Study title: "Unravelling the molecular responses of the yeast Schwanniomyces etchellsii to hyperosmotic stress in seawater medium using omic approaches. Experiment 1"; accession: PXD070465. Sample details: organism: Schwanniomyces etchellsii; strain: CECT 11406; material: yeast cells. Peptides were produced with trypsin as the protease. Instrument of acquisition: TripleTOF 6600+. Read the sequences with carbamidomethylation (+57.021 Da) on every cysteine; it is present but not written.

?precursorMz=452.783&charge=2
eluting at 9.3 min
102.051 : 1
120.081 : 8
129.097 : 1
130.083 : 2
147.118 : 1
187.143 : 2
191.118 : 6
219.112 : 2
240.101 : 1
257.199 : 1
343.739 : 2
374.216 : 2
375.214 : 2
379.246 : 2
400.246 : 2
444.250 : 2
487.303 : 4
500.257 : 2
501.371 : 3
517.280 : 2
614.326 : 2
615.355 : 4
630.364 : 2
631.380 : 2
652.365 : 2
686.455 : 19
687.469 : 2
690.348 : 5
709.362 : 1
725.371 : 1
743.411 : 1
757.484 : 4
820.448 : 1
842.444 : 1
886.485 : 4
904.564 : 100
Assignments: 501.371 is y4; 686.455 is y6; 757.484 is y7; 379.246 is y7(2+); 219.112 is b2; 517.280 is b5; 630.364 is b6; 257.199 is y2-18; 500.257 is b5-17; 191.118 is a2; 904.564 is p; 120.081 is imm. F
Leading candidate: FAGQLIKK
P(correct): 0.99
Cleavages seen: 5 of 7; Precursor neutral mass: 903.551 Da; Order taken from the database: G3-Q4
Looks chimeric with: RSQLEQQIQAR, 3+, precursor 452.91. Ions: 374.216 is y3; 614.326 is b5; 615.355 is y5; 743.411 is y6